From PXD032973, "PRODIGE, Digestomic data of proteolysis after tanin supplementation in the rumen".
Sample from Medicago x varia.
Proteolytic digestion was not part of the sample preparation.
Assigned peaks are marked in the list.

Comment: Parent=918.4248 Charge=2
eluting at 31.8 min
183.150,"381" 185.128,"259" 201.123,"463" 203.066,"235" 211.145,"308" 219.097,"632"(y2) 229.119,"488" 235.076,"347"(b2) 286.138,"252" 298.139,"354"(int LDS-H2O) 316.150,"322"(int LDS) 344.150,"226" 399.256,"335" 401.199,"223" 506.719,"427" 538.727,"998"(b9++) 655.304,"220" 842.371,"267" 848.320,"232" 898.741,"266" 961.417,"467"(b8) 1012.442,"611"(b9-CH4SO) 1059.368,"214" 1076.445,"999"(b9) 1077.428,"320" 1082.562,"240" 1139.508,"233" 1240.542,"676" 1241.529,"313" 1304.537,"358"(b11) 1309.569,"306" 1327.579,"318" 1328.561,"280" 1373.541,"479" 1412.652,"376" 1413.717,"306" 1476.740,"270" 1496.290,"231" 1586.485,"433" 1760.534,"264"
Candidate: SM[Oxidation]DNNRNLDLDSIIAE (very likely, 90%)
Formula: C73H122N22O31S; Calculated mass: 1834.8367 Da; Intensity explained: 34%; Cleavages seen: 5 of 15; Neutral mass: 1834.835 Da